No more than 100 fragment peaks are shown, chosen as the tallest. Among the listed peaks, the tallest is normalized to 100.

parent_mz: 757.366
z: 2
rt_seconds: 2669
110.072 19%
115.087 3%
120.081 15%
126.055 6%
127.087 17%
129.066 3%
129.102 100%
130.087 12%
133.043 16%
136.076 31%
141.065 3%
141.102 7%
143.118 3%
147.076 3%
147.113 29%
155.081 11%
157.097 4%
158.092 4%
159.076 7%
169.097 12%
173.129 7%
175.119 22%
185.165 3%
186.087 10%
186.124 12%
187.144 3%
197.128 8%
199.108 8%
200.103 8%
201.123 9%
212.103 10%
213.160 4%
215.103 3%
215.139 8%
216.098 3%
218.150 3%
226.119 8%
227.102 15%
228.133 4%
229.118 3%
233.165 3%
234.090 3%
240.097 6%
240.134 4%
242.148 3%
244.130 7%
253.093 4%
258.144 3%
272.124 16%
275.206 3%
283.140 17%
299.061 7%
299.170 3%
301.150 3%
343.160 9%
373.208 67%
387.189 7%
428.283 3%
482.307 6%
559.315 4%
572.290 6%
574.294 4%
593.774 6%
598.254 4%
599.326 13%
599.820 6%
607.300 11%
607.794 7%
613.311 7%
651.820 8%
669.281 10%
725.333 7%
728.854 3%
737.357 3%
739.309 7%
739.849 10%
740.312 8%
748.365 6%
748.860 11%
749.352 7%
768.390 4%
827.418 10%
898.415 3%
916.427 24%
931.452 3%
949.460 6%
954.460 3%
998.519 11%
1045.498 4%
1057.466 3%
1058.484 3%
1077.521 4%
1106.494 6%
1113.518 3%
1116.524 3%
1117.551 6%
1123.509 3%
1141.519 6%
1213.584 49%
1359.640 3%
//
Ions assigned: 147.113 y1 +K | 373.208 y3 +PE | 949.460 y8 | 1077.521 y9 +Q | 651.820 y11++ +PQ | 728.854 y13++ +PG | 155.081 b2 +GP | 212.103 b3 +G | 1141.519 b11 | 129.102 y1-H2O | 130.087 y1-NH3 | 258.144 y2-H2O | 931.452 y8-H2O | 1123.509 b11-H2O | 127.087 a2 | 748.365 p-H2O++ | 748.860 p-NH3++ | 283.140 int GPQ | 120.081 Imm-F
Candidate peptides:
#1 GPGPQQFNESVPEK, very strong
Modified residues: none | Monoisotopic mass: 1512.7209 Da | Intensity explained: 35% | Bond coverage: 7 of 13 | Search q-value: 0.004 | Protein match: Dynamin (GL50803_0014373, E2RU04) | Protein positions: 605-618 | Taxon: Giardia intestinalis | Precursor neutral mass: 1512.717 Da | Cleavage: one end was not made by the enzyme | Stretches of unproven order: P4-Q5, F7-V11, P12-E13

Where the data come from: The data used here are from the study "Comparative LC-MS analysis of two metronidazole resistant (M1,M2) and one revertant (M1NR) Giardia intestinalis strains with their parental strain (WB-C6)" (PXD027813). The sample analysed here came from Giardia lamblia ATCC 50803. The sample: material: trophozoite cells; medium: TYI-S-33; strain: WB-C6; genotype: parental, metronidazole sensitive. Digest: trypsin. Spectra from Q Exactive Plus, fragmentation method HCD.